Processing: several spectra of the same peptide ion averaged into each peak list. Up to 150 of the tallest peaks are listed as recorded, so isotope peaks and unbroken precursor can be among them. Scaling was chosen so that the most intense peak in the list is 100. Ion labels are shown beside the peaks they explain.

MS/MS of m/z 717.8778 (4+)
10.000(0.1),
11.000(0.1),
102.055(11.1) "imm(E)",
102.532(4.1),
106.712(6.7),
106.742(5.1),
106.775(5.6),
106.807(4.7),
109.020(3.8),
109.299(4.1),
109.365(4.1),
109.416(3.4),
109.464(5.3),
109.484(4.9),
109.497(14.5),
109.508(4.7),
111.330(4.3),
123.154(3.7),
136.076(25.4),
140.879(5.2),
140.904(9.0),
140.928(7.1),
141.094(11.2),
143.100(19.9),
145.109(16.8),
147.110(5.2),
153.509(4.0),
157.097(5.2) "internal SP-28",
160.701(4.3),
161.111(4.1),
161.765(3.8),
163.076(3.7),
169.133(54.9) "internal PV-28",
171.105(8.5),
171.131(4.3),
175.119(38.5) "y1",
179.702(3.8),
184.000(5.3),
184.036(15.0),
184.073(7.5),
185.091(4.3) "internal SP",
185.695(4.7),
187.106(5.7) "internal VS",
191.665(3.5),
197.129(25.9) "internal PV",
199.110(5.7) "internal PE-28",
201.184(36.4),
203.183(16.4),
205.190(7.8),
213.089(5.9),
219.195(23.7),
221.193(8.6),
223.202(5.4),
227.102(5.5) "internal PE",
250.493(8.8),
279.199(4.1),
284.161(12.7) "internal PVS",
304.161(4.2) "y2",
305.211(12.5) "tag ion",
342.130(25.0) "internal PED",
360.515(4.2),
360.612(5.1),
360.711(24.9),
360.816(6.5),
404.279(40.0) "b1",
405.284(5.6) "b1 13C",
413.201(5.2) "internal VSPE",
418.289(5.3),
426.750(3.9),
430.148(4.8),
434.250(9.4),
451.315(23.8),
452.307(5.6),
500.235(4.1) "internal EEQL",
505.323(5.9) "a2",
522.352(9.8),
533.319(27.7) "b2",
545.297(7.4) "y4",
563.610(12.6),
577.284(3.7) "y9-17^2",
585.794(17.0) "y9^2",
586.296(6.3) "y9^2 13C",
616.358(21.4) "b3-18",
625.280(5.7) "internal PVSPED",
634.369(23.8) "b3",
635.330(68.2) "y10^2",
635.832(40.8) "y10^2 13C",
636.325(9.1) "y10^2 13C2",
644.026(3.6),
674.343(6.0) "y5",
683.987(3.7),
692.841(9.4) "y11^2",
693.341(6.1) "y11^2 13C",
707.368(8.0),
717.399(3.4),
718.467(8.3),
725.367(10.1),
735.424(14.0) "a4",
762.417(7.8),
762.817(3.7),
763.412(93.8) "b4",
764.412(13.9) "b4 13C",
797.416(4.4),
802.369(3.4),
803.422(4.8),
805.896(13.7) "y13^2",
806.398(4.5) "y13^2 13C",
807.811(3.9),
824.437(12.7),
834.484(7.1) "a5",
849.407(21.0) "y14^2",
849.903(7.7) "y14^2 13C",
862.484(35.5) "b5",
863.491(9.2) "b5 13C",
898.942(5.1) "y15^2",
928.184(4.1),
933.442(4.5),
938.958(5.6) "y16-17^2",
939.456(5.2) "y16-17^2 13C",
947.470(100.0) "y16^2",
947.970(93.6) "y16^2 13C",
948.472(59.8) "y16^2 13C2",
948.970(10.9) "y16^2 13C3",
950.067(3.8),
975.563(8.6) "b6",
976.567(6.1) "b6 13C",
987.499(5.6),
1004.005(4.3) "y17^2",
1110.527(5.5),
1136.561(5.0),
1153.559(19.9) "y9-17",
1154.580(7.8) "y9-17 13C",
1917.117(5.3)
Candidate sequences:
#1 [+304.2054]-VETEVIPVSPEDVPNREEQLER | near certain
Chemical formula: C116[13C]7H202N33[15N]O44 | Cleavages seen: 16 of 21 | Protein match: Plastidial pyruvate kinase 2 (PKP2, Q9FLW9) | Organism: Arabidopsis thaliana | Residues the ladder does not order: P10-E11, P14-E17, Q19-L20

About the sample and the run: Source organism: Arabidopsis thaliana. Fragmentation technique: HCD.